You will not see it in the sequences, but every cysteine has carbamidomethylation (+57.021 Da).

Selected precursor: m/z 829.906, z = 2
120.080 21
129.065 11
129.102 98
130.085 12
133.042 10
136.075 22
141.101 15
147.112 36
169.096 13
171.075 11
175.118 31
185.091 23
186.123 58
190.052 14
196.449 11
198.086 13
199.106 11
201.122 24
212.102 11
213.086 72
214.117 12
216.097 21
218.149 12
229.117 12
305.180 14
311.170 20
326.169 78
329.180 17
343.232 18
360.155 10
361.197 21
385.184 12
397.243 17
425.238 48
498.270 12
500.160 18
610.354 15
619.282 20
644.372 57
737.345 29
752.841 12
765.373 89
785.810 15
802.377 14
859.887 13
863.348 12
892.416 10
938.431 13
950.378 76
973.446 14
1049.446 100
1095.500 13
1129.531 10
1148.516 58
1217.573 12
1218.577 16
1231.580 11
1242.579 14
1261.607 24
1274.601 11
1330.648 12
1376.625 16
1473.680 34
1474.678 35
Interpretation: GKPDLVVSEDEEWR
Match confidence: 0.99
Mods: none
Calculated mass: 1657.7948 Da
Explained intensity: 41%
Cleavages seen: 10 of 13
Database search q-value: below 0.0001
Protein match: acetyl-CoA C-acetyltransferase (ACAT1, A0A671W9A2)
Precursor neutral mass: 1657.797 Da
Residues whose order the peaks leave open: G1-K2, E9-D10
Annotated peaks:
120.080 21 ?
129.065 11 ?
129.102 98 ?
130.085 12 ?
133.042 10 ?
136.075 22 ?
141.101 15 ?
147.112 36 ?
169.096 13 b2-NH3
171.075 11 ?
175.118 31 y1
185.091 23 ?
186.123 58 b2
190.052 14 ?
196.449 11 ?
198.086 13 ?
199.106 11 ?
201.122 24 ?
212.102 11 ?
213.086 72 ?
214.117 12 ?
216.097 21 ?
218.149 12 ?
229.117 12 ?
305.180 14 ?
311.170 20 ?
326.169 78 internal-PDL
329.180 17 ?
343.232 18 ?
360.155 10 ?
361.197 21 y2
385.184 12 ?
397.243 17 ?
425.238 48 internal-PDLV
498.270 12 ?
500.160 18 ?
610.354 15 b6
619.282 20 y4
644.372 57 ?
737.345 29 y12++
752.841 12 ?
765.373 89 ?
785.810 15 ?
802.377 14 ?
859.887 13 ?
863.348 12 y6
892.416 10 ?
938.431 13 ?
950.378 76 y7
973.446 14 ?
1049.446 100 y8
1095.500 13 ?
1129.531 10 ?
1148.516 58 y9
1217.573 12 ?
1218.577 16 ?
1231.580 11 ?
1242.579 14 ?
1261.607 24 y10
1274.601 11 ?
1330.648 12 ?
1376.625 16 y11
1473.680 34 y12
1474.678 35 y12 isotope

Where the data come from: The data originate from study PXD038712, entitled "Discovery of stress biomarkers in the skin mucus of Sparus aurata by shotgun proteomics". Sample: Sparus aurata. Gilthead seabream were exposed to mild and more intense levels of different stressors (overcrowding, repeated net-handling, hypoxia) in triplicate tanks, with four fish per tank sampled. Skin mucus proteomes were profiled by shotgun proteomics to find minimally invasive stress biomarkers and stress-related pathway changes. The sample: material: skin mucus; treatment: hypoxia. The peptides come from proteins digested with trypsin. MS instrument: Q Exactive.